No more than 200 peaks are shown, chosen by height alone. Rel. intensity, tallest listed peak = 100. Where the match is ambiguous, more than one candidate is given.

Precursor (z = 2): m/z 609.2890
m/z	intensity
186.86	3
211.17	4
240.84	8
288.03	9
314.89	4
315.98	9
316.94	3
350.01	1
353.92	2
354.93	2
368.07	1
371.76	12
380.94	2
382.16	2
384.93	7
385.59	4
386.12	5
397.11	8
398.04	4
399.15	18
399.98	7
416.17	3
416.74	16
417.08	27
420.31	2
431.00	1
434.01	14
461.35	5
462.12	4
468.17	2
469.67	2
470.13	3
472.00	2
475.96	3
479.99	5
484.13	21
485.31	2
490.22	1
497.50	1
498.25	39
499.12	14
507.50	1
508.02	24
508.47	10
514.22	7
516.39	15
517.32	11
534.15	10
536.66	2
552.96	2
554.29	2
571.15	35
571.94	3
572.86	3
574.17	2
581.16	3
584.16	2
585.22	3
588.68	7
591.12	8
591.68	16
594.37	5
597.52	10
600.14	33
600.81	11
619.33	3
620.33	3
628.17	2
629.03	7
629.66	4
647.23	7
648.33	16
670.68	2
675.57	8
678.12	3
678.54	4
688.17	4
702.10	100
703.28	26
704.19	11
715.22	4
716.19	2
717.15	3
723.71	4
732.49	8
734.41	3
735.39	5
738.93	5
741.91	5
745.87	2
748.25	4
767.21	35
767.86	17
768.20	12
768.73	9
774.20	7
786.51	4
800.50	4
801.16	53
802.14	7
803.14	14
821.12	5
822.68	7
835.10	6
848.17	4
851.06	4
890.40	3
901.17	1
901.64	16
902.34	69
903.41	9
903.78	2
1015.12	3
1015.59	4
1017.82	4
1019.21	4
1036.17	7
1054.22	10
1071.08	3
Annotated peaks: y3 +SYK 397.11; y4 +S 484.13; y5 +S 571.15; y6 +M 702.10; y7 +V 801.16; y8 +T 902.34; y9++ +I 508.47; b3 +SDI 315.98; b4 +T 417.08; b5 +V 516.39; b6 +M 647.23; b8 +SS 821.12; b4-H2O 399.15; b5-H2O 498.25; b8-H2O 803.14; a3 288.03; prec-H2O++ 600.14; y4 isotope 485.31; b5-H2O isotope 499.12; y6 isotope 703.28; y7 isotope 802.14; y8 isotope 903.41
Sequence: SDITVMSSSYK (99%)
Modified residues: none
Intensity explained: 49%
From protein: PRIT domain-containing protein (A0AAU7BBB6)
Neutral mass: 1216.563 Da
Order not shown by the fragments: S1-D2, S9-K11

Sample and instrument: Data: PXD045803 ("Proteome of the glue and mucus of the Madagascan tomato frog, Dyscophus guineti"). Derived from Dyscophus guineti. The digesting enzyme was trypsin. Source instrument: Q Exactive. Fragments were measured at unit resolution, so match them within 0.5 m/z.